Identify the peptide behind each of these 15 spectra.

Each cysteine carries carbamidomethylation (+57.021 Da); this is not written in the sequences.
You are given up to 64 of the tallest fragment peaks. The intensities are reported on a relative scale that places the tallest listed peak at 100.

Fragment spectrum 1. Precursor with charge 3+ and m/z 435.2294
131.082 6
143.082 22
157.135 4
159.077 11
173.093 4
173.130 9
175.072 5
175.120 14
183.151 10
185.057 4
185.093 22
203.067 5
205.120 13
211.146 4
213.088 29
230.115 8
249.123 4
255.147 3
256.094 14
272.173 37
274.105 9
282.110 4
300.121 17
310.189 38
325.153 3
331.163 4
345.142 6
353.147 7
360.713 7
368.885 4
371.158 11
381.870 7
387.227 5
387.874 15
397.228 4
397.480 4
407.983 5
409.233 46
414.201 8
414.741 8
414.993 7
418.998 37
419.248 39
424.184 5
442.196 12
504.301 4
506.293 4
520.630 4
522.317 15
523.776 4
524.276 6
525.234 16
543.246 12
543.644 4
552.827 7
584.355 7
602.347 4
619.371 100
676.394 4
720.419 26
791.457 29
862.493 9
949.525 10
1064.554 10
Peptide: AAPDSAATPIHPR
Confidence: near certain
Other contenders: none found
Chemical formula: C56H90N18O18
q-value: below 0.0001
From protein: Uncharacterized protein LOC113496765 (LOC113496765, A0A7E5VU75)
Location: 683-695
Fragment matches: 619.371: y5, 409.233: y3, 310.189: y5^2+, 272.173: y2, 213.088: internal-PD, 791.457: y7, 720.419: y6, 143.082: b2, 185.093: internal-PD-CO, 300.121: internal-PDS, 522.317: y4, 387.874: y11^3+, 175.120: y1, 256.094: internal-DSA-H2O, 205.120: y3^2+, 543.246: internal-PDSAAT, 442.196: b5, 159.077: internal-SA, 371.158: internal-APDS, 1064.554: y10, 949.525: y9, 183.151: internal-PI-CO, 862.493: y8, 274.105: internal-DSA, 230.115: internal-SAA, 414.201: a5, 360.713: y6^2+, 345.142: internal-DSAA, 131.082: internal-SA-CO, 387.227: y7-H2O^2+, 424.184: b5-H2O, 175.072: internal-DS-CO, 203.067: internal-DS, 185.057: internal-DS-H2O, 282.110: internal-PDS-H2O, 173.093: internal-AT, 602.347: y5-NH3, 211.146: internal-PI, 331.163: internal-SAAT, 523.776: y10-H2O^2+, 255.147: y2-NH3

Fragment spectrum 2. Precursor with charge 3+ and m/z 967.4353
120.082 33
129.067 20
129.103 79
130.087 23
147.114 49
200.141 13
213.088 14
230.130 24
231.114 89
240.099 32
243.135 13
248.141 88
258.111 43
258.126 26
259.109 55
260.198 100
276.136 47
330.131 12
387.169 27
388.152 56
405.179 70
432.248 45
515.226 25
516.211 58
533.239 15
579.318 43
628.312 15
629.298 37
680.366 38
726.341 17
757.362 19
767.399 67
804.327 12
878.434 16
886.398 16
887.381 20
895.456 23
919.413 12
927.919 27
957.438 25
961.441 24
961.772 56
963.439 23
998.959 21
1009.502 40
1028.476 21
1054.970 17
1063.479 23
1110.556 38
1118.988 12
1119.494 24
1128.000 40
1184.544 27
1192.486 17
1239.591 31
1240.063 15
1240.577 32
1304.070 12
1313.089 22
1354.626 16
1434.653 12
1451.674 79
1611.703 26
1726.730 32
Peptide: QFEQLEEAAKDCPDETNQSTFGDIK
Confidence: near certain
Other contenders: none found
Chemical formula: C122H186N32O48S
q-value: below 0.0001
From protein: Kinesin-like protein KIF20B isoform X1 (LOC113499871, A0A7E5W7P1)
Location: 1022-1046
Fragment matches: 260.198: y2, 248.141: a2, 129.103: y1-H2O, 1451.674: y13, 405.179: b3, 767.399: y7, 516.211: b4-NH3, 961.772: p-NH3^3+, 388.152: b3-NH3, 259.109: b2-NH3, 147.114: y1, 276.136: b2, 432.248: y4, 258.111: internal-EQ, 579.318: y5, 1009.502: y9, 1128.000: y20^2+, 680.366: y6, 1110.556: y10, 629.298: b5-NH3, 120.082: Imm-F, 240.099: internal-EQ-H2O, 1726.730: y15, 1239.591: y11, 927.919: y16^2+, 1184.544: y21^2+, 387.169: b3-H2O, 1611.703: y14, 258.126: b2-H2O, 515.226: b4-H2O, 957.438: b8-H2O, 1119.494: y20-NH3^2+, 961.441: p-H2O^3+, 895.456: y8, 130.087: y1-NH3, 963.439: y17^2+, 1063.479: y19^2+, 1313.089: y23^2+, 1028.476: b9-H2O, 998.959: y18^2+, 887.381: b7-NH3, 757.362: b6-H2O, 1054.970: y19-NH3^2+, 726.341: y13^2+, 886.398: b7-H2O, 878.434: y8-NH3, 1354.626: y12, 1240.063: y22-NH3^2+, 533.239: b4, 628.312: b5-H2O, 213.088: internal-PD, 200.141: internal-AK, 243.135: internal-LE, 330.131: internal-EEA, 1118.988: y20-H2O^2+, 1434.653: y13-NH3, 919.413: y16-NH3^2+

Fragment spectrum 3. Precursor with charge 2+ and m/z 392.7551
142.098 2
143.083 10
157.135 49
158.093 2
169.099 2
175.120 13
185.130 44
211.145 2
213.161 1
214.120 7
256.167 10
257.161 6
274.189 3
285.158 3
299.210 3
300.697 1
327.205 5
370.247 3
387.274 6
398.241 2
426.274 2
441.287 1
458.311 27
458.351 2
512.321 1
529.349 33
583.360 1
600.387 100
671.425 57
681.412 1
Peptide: LAAAALVR
Confidence: near certain
Other contenders: none found
Chemical formula: C35H65N11O9
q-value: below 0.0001
From protein: Protein purity of essence (LOC113494523, A0A7E5VK81)
Location: 3156-3163
Fragment matches: 600.387: y6, 671.425: y7, 157.135: a2, 185.130: b2, 529.349: y5, 458.311: y4, 175.120: y1, 256.167: b3, 143.083: internal-AA, 214.120: internal-AAA, 387.274: y3, 257.161: y2-NH3, 327.205: b4, 274.189: y2, 299.210: a4, 370.247: y3-NH3, 285.158: internal-AAAA, 398.241: b5, 158.093: y1-NH3, 213.161: internal-LV, 441.287: y4-NH3, 300.697: y6^2+, 583.360: y6-NH3, 512.321: y5-NH3

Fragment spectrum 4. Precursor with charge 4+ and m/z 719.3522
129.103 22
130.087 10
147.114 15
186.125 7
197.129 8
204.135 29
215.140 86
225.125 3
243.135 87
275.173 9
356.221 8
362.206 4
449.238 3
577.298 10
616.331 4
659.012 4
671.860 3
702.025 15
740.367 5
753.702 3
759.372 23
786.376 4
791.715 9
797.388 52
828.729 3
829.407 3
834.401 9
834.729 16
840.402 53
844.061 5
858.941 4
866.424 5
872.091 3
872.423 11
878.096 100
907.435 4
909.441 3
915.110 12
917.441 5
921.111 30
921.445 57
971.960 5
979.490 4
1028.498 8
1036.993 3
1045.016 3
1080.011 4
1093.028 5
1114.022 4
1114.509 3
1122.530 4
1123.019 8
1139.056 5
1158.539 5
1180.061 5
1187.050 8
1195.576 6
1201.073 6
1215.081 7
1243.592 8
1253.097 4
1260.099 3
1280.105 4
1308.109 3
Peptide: IELENGDEEERFAAVVRPQDGASSAGK
Confidence: near certain
Other contenders: none found
Chemical formula: C120H192N36O46
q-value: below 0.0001
From protein: Ataxin-2-like protein (LOC113495904, A0A7E5VQT9)
Location: 239-265
Fragment matches: 878.096: y25^3+, 243.135: b2, 215.140: a2, 921.445: y26^3+ iso1, 840.402: y24^3+, 797.388: y23^3+, 921.111: y26^3+, 204.135: y2, 759.372: y22^3+, 129.103: y1-H2O, 147.114: y1, 702.025: y20^3+, 130.087: y1-NH3, 577.298: y7, 275.173: y3, 356.221: b3, 186.125: y2-H2O, 1195.576: y23^2+, 917.441: y10, 740.367: y21^3+, 362.206: y4, 979.490: b17^2+, 659.012: y19^3+, 225.125: y5^2+, 671.860: y14^2+, 1260.099: y24^2+, 449.238: y5

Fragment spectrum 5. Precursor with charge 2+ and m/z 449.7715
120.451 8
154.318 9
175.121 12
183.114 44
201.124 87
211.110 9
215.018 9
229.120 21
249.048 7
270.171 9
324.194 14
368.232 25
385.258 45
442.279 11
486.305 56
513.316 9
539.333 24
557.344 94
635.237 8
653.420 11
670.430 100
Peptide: EVLATPLR
Confidence: near certain
Other contenders: none found
Chemical formula: C40H71N11O12
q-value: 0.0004
From protein: Ribosome biogenesis protein BOP1 homolog (LOC113506586, A0A7E5WWI9)
Location: 296-303
Fragment matches: 670.430: y6, 557.344: y5, 201.124: a2, 486.305: y4, 385.258: y3, 368.232: y3-NH3, 539.333: y5-H2O, 229.120: b2, 324.194: b3-H2O, 175.121: y1, 211.110: b2-H2O, 270.171: y5-H2O^2+

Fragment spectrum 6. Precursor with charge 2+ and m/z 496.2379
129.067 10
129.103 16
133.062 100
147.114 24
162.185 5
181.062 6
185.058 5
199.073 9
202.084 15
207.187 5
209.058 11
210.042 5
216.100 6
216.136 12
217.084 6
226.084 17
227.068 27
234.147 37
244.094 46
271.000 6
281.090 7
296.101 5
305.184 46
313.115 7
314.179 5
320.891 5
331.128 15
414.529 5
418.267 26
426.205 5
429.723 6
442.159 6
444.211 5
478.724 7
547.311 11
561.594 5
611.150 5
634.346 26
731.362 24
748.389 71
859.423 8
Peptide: DQNSELASK
Confidence: near certain
Other contenders: none found
Chemical formula: C39H66N12O18
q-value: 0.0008
From protein: Eukaryotic translation initiation factor 3 subunit M (LOC113508254, A0A7E5X1G5)
Location: 176-184
Fragment matches: 748.389: y7, 305.184: y3, 244.094: b2, 234.147: y2, 227.068: b2-NH3, 634.346: y6, 418.267: y4, 731.362: y7-NH3, 147.114: y1, 226.084: b2-H2O, 129.103: y1-H2O, 202.084: internal-NS, 331.128: internal-NSE, 216.136: y2-H2O, 547.311: y5, 199.073: internal-SE-H2O, 859.423: y8-NH3, 313.115: internal-NSE-H2O, 429.723: y8-H2O^2+, 216.100: a2, 217.084: internal-SE, 444.211: internal-NSEL

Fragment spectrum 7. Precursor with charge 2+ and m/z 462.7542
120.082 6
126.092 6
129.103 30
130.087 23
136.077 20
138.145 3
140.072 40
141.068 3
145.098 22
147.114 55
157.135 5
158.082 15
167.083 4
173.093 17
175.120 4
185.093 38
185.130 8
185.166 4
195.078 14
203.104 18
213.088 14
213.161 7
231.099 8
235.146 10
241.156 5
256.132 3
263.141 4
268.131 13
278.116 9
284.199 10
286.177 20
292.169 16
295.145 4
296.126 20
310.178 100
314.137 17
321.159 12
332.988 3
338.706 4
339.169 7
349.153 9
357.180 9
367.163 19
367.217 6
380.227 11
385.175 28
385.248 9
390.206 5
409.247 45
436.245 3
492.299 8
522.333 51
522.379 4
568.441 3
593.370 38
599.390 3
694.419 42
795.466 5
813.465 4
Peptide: ETTALVYK
Confidence: near certain
Other contenders: none found
Chemical formula: C42H69N9O14
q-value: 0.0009
From protein: THO complex subunit 1 (LOC113497534, A0A7E5VXS5)
Location: 349-356
Fragment matches: 310.178: y2, 147.114: y1, 522.333: y4, 409.247: y3, 694.419: y6, 593.370: y5, 129.103: y1-H2O, 385.175: b4-H2O, 130.087: y1-NH3, 145.098: internal-TA-CO, 136.077: Imm-Y, 286.177: internal-TAL, 203.104: a2, 314.137: b3-H2O, 173.093: internal-TA, 292.169: y2-H2O, 213.088: b2-H2O, 235.146: internal-VY-CO, 284.199: internal-ALV, 385.248: internal-TALV, 185.130: internal-AL, 231.099: b2, 213.161: internal-LV, 157.135: internal-AL-CO, 795.466: y7, 185.166: internal-LV-CO, 263.141: internal-VY, 338.706: y6-H2O^2+

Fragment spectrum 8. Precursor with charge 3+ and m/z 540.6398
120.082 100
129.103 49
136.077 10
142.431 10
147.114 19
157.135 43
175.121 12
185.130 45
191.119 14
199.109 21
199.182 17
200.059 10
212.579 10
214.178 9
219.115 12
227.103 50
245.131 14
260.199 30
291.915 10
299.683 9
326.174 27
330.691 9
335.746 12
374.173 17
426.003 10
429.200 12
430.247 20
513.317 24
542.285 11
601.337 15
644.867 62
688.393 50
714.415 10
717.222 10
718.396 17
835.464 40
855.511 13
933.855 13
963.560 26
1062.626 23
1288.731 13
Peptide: IAFPEVKFPTTEIK
Confidence: near certain
Other contenders: none found
Chemical formula: C78H122N16O21
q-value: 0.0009
From protein: Bromodomain-containing protein 8 isoform X1 (LOC113509047, A0A7E5X4G7)
Location: 402-415
Fragment matches: 120.082: Imm-F, 644.867: y11^2+, 688.393: y6, 227.103: internal-PE, 129.103: y1-H2O, 185.130: b2, 157.135: a2, 835.464: y7, 260.199: y2, 326.174: internal-PEV, 963.560: y8, 1062.626: y9, 199.109: internal-PT, 430.247: y11^3+, 147.114: y1, 374.173: internal-FPE, 718.396: y12^2+, 601.337: internal-PEVKF, 191.119: internal-AF-CO, 245.131: internal-FP, 1288.731: y11, 429.200: internal-PTTE, 219.115: internal-AF, 542.285: internal-PTTEI

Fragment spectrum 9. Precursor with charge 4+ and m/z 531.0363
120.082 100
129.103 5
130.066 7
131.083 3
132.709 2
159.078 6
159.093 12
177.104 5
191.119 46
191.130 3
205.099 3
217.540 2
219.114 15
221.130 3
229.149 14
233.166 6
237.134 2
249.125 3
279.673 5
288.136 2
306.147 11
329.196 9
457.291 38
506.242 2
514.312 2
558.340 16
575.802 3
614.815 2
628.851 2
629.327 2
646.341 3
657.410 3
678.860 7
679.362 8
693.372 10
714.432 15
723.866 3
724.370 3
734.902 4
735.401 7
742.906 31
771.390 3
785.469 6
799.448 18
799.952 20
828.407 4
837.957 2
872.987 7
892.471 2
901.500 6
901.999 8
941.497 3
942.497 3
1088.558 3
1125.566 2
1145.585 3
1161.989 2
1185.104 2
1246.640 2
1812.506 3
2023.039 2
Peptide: AFTGFIVEREWAGVTPGRK
Confidence: near certain
Other contenders: none found
Chemical formula: C98H149N27O26
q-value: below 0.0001
From protein: Medium-chain specific acyl-CoA dehydrogenase, mitochondrial (LOC113507884, A0A7E5X1R8)
Location: 218-236
Fragment matches: 120.082: Imm-F, 191.119: a2, 457.291: y4, 742.906: y13^2+, 799.952: y14^2+ iso1, 799.448: y14^2+, 558.340: y5, 219.114: b2, 714.432: y7, 229.149: y4^2+, 159.093: Imm-W, 306.147: internal-FTG, 693.372: y12^2+, 901.999: y16^2+ iso1, 872.987: y15^2+, 901.500: y16^2+, 159.078: internal-TG, 785.469: y8, 279.673: y5^2+, 177.104: internal-GF-CO, 129.103: y1-H2O, 205.099: internal-GF, 575.802: b10^2+, 657.410: y6, 724.370: b13-H2O^2+ iso1, 221.130: internal-FT-CO, 723.866: b13-H2O^2+, 249.125: internal-FT, 131.083: internal-TG-CO, 506.242: b5-H2O, 628.851: y11^2+, 288.136: internal-FTG-H2O

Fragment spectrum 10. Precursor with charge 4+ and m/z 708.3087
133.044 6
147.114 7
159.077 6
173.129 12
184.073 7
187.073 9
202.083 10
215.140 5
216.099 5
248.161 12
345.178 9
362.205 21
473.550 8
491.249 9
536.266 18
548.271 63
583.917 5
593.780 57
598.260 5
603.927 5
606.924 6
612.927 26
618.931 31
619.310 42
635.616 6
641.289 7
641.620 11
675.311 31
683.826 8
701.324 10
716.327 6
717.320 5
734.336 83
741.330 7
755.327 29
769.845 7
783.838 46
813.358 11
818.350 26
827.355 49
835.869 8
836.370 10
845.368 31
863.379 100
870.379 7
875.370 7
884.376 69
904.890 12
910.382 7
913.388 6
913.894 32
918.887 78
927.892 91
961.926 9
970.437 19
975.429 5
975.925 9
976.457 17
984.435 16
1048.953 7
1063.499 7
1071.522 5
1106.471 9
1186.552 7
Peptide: VSENRDRVDDYCGSNSLEDAGENTK
Confidence: near certain
Other contenders: none found
Chemical formula: C111H176N36O49S
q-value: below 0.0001
From protein: Uncharacterized protein LOC113496134 (LOC113496134, A0A7E5VRY9)
Location: 14-38
Fragment matches: 863.379: y8, 927.892: b16^2+, 734.336: y7, 918.887: b16-H2O^2+, 884.376: b15^2+, 548.271: y5, 593.780: b10^2+, 827.355: b14^2+, 783.838: b13^2+, 619.310: y6, 675.311: b11^2+, 845.368: y8-H2O, 618.931: b16^3+, 755.327: b12^2+, 818.350: b14-H2O^2+, 362.205: y3, 536.266: b9^2+, 976.457: y9, 984.435: b17^2+, 248.161: y2, 202.083: internal-SN, 701.324: b6, 1106.471: b19^2+, 491.249: y4, 975.925: b17-NH3^2+, 345.178: y3-NH3, 187.073: internal-DA, 184.073: internal-SN-H2O, 875.370: b15-H2O^2+, 1186.552: b10, 1048.953: b18^2+, 147.114: y1, 1063.499: y10, 159.077: internal-DA-CO, 133.044: Imm-C(cam), 716.327: y7-H2O, 216.099: internal-NT, 975.429: b17-H2O^2+, 1071.522: b9

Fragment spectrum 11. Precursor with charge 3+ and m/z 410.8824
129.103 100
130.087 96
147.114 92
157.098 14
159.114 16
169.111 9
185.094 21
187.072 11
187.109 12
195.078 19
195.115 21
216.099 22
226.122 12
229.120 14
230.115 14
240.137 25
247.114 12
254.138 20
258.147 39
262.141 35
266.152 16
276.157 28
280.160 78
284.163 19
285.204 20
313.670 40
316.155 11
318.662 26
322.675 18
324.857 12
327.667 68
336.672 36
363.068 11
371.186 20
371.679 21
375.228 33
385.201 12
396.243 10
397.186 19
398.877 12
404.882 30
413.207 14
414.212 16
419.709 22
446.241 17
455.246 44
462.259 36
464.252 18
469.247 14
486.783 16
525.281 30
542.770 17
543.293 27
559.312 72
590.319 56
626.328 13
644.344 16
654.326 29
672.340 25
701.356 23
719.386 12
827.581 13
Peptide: EERKEPSVEK
Confidence: near certain
Other contenders: none found
Chemical formula: C51H87N15O20
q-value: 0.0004
From protein: Uncharacterized abhydrolase domain-containing protein DDB_G0269086-like (LOC113499605, A0A7E5W617)
Location: 477-486
Fragment matches: 129.103: y1-H2O, 130.087: y1-NH3, 147.114: y1, 280.160: y5^2+, 559.312: y5, 327.667: b5-H2O^2+, 258.147: y2-H2O, 336.672: b5^2+, 462.259: y4, 375.228: y3, 404.882: p-H2O^3+, 525.281: b4-H2O, 654.326: b5-H2O, 276.157: y2, 543.293: b4, 672.340: b5, 419.709: b7-H2O^2+, 185.094: internal-PS, 285.204: internal-RK, 397.186: b3-H2O, 284.163: internal-PSV, 542.770: b9^2+, 644.344: a5, 486.783: y8^2+, 159.114: internal-SV-CO, 266.152: internal-PSV-H2O, 413.207: internal-EPSV, 469.247: b8-H2O^2+, 157.098: internal-PS-CO, 229.120: internal-VE, 187.109: internal-SV, 385.201: b6^2+, 324.857: y8^3+, 316.155: internal-SVE

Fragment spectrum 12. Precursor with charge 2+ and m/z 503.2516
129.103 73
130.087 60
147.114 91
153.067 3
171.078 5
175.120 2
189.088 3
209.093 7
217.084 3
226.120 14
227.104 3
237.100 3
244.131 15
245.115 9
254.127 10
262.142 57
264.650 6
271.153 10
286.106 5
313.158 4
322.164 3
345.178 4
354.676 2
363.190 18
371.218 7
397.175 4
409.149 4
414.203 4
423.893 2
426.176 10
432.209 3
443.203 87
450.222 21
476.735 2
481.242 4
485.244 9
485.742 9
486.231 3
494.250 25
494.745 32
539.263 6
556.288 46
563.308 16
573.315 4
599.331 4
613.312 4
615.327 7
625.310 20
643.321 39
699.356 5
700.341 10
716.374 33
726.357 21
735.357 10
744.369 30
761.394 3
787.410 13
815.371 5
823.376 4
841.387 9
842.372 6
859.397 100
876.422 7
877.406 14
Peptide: NRGDISTDK
Confidence: near certain
Other contenders: none found
Chemical formula: C39H68N14O17
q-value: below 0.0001
From protein: BRCA2-interacting transcriptional repressor EMSY (LOC113493186, A0A7E5VEX5)
Location: 404-412
Fragment matches: 859.397: b8, 147.114: y1, 443.203: b4, 129.103: y1-H2O, 130.087: y1-NH3, 262.142: y2, 556.288: b5, 643.321: b6, 716.374: a7, 494.745: p-NH3^2+, 744.369: b7, 494.250: p-H2O^2+, 450.222: y4, 726.357: b7-H2O, 625.310: b6-H2O, 363.190: y3, 563.308: y5, 244.131: y2-H2O, 735.357: y7, 426.176: b4-NH3, 271.153: b2, 254.127: b2-NH3, 245.115: y2-NH3, 841.387: b8-H2O, 615.327: a6, 842.372: b8-NH3, 539.263: b5-NH3, 171.078: internal-ST-H2O, 345.178: y3-H2O, 313.158: b6-H2O^2+, 322.164: b6^2+, 217.084: internal-TD, 432.209: y4-H2O, 189.088: internal-ST

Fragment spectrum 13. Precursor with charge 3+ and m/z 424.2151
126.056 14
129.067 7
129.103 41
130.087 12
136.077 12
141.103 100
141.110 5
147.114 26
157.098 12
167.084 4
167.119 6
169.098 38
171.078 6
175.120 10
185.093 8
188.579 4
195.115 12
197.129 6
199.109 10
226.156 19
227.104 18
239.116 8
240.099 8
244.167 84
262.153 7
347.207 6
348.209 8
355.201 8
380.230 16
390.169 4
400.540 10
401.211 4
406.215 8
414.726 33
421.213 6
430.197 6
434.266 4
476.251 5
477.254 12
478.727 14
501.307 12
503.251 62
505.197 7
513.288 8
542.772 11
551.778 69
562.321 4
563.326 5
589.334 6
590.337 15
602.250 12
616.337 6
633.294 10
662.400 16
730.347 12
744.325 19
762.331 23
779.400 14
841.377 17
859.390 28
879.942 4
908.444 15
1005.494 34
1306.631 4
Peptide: APPPEYDKEPK
Confidence: near certain
Other contenders: none found
Chemical formula: C58H87N13O19
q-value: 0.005
Fragment matches: 141.103: a2, 244.167: y2, 551.778: y9^2+, 503.251: y8^2+, 129.103: y1-H2O, 169.098: b2, 1005.494: y8, 147.114: y1, 762.331: internal-PEYDKE, 226.156: y2-H2O, 227.104: internal-PE, 908.444: y7, 779.400: y6, 602.250: internal-PPEYD, 130.087: y1-NH3, 730.347: internal-PPEYDK, 501.307: y4, 136.077: Imm-Y, 195.115: internal-PP, 542.772: y9-H2O^2+, 400.540: y10^3+, 633.294: internal-PEYDK, 199.109: internal-PE-CO, 355.201: y3-H2O, 505.197: internal-PEYD, 167.119: internal-PP-CO, 421.213: internal-PPPE, 616.337: y5, 390.169: internal-PEY

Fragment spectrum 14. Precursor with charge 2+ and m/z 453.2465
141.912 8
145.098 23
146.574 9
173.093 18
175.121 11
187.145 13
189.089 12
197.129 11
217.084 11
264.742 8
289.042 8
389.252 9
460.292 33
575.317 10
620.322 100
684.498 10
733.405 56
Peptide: ATLCAITR
Confidence: near certain
Other contenders: none found
Chemical formula: C37H68N12O12S
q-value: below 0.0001
From protein: PHD finger protein 12 (LOC113503121, A0A7E5WKU5)
Location: 616-623
Fragment matches: 620.322: y5, 733.405: y6, 460.292: y4, 145.098: a2, 173.093: b2, 175.121: y1, 389.252: y3

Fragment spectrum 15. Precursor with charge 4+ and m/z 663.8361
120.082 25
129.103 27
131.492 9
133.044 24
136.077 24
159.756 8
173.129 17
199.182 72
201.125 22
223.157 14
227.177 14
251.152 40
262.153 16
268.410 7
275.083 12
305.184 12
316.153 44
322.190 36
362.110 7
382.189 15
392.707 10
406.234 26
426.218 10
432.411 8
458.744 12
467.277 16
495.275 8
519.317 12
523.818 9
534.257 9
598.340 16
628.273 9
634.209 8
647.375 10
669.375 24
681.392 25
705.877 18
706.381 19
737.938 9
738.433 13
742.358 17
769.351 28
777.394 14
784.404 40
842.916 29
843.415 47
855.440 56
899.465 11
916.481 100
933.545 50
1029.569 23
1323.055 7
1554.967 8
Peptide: LHALYADAICNPFHLPGDQITSAK
Confidence: near certain
Other contenders: none found
Chemical formula: C119H182N32O35S
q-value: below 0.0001
From protein: Trafficking protein particle complex subunit (LOC113494438, A0A7E5VJU4)
Location: 119-142
Fragment matches: 916.481: y9, 855.440: b8, 843.415: y15^2+ iso1, 784.404: b7, 251.152: b2, 322.190: b3, 842.916: y15^2+, 129.103: y1-H2O, 406.234: y4, 120.082: Imm-F, 133.044: Imm-C(cam), 136.077: Imm-Y, 669.375: b6, 1029.569: y10, 201.125: y2-NH3, 706.381: y13^2+ iso1, 705.877: y13^2+, 598.340: b5, 382.189: internal-PFH, 223.157: a2, 275.083: internal-CN, 305.184: y3, 519.317: y5, 458.744: y9^2+, 899.465: y16^2+, 392.707: b7^2+, 647.375: y6, 495.275: internal-PFHL

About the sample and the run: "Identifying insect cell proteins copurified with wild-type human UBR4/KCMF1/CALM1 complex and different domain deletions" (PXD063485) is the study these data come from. Species: Trichoplusia ni. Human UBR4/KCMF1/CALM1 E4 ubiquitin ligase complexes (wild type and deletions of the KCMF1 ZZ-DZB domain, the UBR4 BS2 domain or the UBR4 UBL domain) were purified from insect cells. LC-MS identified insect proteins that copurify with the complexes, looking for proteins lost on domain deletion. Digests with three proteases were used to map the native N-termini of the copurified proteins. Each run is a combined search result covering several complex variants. Sample conditions: strain: High Five cells; material: purified recombinant human UBR4/KCMF1/CALM1 complex with copurified insect proteins; extract: HisTrap affinity and size-exclusion purification. Protease: trypsin. The instrument in this experiment was Orbitrap Exploris 480; ions were fragmented by HCD.